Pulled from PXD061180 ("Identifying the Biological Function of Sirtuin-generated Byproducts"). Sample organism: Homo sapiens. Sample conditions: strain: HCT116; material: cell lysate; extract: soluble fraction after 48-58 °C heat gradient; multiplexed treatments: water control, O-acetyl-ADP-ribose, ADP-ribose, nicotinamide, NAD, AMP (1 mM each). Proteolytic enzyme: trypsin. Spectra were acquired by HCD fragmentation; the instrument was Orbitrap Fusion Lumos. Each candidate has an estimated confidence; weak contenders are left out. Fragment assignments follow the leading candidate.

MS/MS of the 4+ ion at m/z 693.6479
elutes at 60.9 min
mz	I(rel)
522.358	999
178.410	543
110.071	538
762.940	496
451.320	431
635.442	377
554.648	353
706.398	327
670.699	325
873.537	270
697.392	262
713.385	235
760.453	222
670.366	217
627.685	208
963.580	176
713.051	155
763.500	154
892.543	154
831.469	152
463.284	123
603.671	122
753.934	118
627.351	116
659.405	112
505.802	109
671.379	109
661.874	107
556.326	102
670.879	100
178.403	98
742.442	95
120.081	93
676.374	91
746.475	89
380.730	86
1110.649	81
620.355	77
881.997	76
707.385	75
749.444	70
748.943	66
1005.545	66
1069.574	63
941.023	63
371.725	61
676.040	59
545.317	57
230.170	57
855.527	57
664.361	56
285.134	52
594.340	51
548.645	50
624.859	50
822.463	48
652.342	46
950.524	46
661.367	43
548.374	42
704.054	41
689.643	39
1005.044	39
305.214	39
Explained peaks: 451.320 is y1 +K(tmtpro), 522.358 is y2 +A, 635.442 is y3 +I, 763.500 is y4 +Q, 892.543 is y5 +E, 963.580 is y6 +A, 1110.649 is y7 +F, 671.379 is y15 3+, 463.284 is b2 +(tmtpro)-TG, 659.405 is b4 +PV, 760.453 is b5 +T, 873.537 is b6 +L, 505.802 is b7 2+ +H, 556.326 is b8 2+ +T, 620.355 is b9 2+ +Q, 670.879 is b10 2+ +T, 706.398 is b11 2+ +A, 762.940 is b12 2+ +I, 831.469 is b13 2+ +H, 554.648 is b13 3+, 603.671 is b14 3+ +F, 627.351 is b15 3+ +A, 1005.044 is b16 2+ +E, 670.366 is b16 3+, 713.051 is b17 3+ +Q, 746.475 is y4-NH3, 941.023 is y14-H2O 2+, 742.442 is b5-H2O, 855.527 is b6-H2O, 661.874 is b10-H2O 2+, 697.392 is b11-H2O 2+, 753.934 is b12-H2O 2+, 822.463 is b13-H2O 2+, 285.134 is int. HF, 110.071 is immonium H, 120.081 is immonium F, 305.214 is whole tag, 627.685 is b15 3+ 13C, 670.699 is b16 3+ 13C, 713.385 is b17 3+ 13C, 1005.545 is b16 2+ 13C
Likeliest peptide: (tmtpro)-TGPVTLHTQTAIHFAEQIAK(tmtpro), 99%
Modified residues: a TMTpro tag on the N-terminus and a TMTpro tag on K20; Error: -0.1 ppm; Matched intensity: 81%; Bonds covered: 17 of 19; Taxon: Homo sapiens